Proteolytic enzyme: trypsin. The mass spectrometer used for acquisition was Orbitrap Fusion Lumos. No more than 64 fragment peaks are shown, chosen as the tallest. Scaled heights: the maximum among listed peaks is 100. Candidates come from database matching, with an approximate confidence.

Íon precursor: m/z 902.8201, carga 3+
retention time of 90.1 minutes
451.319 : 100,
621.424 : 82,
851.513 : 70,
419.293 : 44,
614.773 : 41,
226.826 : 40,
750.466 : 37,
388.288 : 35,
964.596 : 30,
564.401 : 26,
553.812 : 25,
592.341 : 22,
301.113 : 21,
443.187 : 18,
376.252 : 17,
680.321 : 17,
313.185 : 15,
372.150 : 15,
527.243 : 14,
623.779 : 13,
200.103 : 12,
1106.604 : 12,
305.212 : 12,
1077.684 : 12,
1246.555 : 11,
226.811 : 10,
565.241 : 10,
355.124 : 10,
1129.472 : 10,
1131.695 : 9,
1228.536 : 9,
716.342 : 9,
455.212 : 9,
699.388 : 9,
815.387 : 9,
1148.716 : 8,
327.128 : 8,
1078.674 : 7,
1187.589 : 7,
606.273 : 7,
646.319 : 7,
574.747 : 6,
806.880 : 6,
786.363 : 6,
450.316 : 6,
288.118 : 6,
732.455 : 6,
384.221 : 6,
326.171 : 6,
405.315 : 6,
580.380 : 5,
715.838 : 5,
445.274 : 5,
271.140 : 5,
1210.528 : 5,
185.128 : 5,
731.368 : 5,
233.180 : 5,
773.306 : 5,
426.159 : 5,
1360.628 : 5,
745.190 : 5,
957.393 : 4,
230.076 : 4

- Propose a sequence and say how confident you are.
  #1 ANDAAGDGTTTATVLAQAIITEGLK[+304.2071], 99%

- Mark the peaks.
  185.128 is internal LA | 200.103 is internal AQ | 230.076 is internal ND | 271.140 is internal AQA | 288.118 is internal TEG | 301.113 is b3 | 305.212 is whole tag | 313.185 is internal LAQ | 355.124 is b4-NH3 | 372.150 is b4 | 384.221 is internal LAQA | 426.159 is b5-NH3 | 443.187 is b5 | 451.319 is y1 | 564.401 is y2 | 621.424 is y3 | 732.455 is y4-H2O | 750.466 is y4 | 773.306 is b9 | 851.513 is y5 | 957.393 is b11-H2O | 964.596 is y6 | 1077.684 is y7 | 1129.472 is b13-H2O | 1131.695 is y8-NH3 | 1148.716 is y8 | 1228.536 is b14-H2O | 1246.555 is b14